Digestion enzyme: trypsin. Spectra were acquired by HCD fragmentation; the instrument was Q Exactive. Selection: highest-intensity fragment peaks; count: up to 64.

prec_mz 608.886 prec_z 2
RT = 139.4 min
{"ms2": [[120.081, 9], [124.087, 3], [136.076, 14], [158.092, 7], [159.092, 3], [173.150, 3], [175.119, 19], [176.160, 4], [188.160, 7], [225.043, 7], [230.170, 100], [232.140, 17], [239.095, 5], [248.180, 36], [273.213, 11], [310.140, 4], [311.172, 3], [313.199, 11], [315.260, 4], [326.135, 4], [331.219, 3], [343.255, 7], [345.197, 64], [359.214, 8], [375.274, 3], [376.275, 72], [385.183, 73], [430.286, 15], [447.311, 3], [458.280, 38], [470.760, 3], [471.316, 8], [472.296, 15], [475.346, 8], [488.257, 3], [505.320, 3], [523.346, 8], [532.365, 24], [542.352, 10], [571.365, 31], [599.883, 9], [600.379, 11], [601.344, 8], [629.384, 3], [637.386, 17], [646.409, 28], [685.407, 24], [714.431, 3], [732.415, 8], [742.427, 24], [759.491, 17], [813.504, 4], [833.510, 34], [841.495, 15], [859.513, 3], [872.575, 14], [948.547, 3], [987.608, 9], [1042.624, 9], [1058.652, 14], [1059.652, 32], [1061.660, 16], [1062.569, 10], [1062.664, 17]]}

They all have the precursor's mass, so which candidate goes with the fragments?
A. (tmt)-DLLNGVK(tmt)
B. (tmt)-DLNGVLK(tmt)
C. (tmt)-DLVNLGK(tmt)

The answer is A.

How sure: confident
Identified fragments: 230.170 cleaved tag, 376.275 y1+, 345.197 b1+, 458.280 b2+, 571.365 b3+, 646.409 y4+, 742.427 b5+, 532.365 y3+, 685.407 b4+, 759.491 y5+, 430.286 a2+, 841.495 b6+, 872.575 y6+, 600.379 prec-H2O++ isotope, 599.883 prec-H2O++, 475.346 y2+, 813.504 a6+, 629.384 y4-NH3+, 714.431 a5+